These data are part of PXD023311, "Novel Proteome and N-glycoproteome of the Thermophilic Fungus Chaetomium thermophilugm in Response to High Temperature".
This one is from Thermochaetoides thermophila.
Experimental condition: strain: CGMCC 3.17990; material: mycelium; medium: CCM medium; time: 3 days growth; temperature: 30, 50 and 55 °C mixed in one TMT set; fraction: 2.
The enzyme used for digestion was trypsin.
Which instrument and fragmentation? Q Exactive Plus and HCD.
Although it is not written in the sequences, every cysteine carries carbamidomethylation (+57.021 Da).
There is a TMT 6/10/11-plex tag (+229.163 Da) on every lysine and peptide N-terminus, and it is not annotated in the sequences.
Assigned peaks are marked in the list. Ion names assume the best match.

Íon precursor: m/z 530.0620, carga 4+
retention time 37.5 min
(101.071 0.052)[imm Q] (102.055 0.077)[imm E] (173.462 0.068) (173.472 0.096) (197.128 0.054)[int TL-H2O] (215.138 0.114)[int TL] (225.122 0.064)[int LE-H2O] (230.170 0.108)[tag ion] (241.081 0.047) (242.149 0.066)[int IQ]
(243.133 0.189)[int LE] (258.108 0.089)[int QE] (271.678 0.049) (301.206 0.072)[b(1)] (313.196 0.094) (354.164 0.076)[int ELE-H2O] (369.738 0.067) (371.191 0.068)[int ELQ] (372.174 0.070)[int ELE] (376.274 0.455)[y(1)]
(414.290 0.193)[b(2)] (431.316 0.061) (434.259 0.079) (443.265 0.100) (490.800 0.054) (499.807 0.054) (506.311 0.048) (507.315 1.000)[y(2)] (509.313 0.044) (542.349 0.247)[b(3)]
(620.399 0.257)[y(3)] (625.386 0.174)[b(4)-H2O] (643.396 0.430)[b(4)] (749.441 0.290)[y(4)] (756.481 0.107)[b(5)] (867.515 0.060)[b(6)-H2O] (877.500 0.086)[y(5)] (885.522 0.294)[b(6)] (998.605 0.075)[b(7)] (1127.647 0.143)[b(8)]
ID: AIQTLELELQEIMK, 99%
PTMs: only the fixed ones
Molecular formula: C89[13C]8H167N19[15N]2O28S
Theoretical neutral mass: 2116.2219 Da
Mass error: -1.4 ppm
Backbone bonds with an ion: 13 of 13
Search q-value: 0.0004
Source protein: glutamine--fructose-6-phosphate transaminase (isomerizing) (CTHT_0003740, G0RZP9)
Location: 375-388
Precursor neutral mass: 2116.219 Da